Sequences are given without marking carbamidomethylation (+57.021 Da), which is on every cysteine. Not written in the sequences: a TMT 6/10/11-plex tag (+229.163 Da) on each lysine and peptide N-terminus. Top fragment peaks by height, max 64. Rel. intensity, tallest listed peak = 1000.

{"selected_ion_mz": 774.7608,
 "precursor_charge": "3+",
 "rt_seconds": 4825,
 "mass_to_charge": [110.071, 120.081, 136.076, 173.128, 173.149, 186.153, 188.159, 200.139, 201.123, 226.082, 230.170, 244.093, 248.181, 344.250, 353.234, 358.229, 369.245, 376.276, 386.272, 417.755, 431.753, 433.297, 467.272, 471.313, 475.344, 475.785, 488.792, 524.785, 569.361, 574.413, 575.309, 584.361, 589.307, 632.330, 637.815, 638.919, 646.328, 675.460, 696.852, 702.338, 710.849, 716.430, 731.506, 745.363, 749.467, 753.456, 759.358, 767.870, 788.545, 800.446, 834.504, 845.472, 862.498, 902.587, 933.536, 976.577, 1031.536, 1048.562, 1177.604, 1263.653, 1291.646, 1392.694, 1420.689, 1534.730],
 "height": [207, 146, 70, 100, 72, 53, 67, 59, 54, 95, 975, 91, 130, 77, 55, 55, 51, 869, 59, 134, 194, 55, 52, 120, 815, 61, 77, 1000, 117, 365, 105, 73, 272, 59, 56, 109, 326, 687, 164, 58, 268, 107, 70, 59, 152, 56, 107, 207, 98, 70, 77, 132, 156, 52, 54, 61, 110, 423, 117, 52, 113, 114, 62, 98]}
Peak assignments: y1 at 376.276; y2 at 475.344; y3 at 574.413; y4 at 675.460; y5 at 788.545; y6 at 902.587; b1 at 386.272; b5 at 862.498; b5 2+ at 431.753; b6 at 933.536; b6 2+ at 467.272; b7 at 1048.562; b7 2+ at 524.785; b8 at 1177.604; b8 2+ at 589.307; b9 at 1291.646; b9 2+ at 646.328; b10 at 1420.689; b10 2+ at 710.849; b11 at 1534.730; b11 2+ at 767.870; b3-NH3 at 569.361; b4-NH3 at 716.430; b4-H2O 2+ at 358.229; b5-NH3 at 845.472; b7-NH3 at 1031.536; b9-NH3 2+ at 637.815; b10-NH3 2+ at 702.338; b11-NH3 2+ at 759.358; a5 at 834.504; a9 at 1263.653; a10 at 1392.694; int VT-CO at 173.128; int VT at 201.123; int EN-H2O at 226.082; int EN at 244.093; immonium F at 120.081; tag ion at 230.170
Possible sequences: {"RVTFEADENENITVVK": "99%"}
Formula: C96[13C]8H170N24[15N]2O33
Monoisotopic mass: 2321.2633 Da
Observed mass: 2321.261 Da
Order taken from the database: V2-E5

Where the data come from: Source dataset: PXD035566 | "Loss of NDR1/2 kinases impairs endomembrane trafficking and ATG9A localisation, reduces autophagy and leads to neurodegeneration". The sample material stems from Mus musculus. The sample: strain: C57BL/6J background; material: hippocampus; time: postnatal day 20; extract: total proteome (phospho-enrichment flow-through), high-pH reversed-phase fraction; tmt mix: 5 control and 5 Ndr1/2 double knockout hippocampi; fraction: high-pH fraction 4. The digest was prepared with trypsin. Fragmentation by HCD; spectra measured on Orbitrap Eclipse.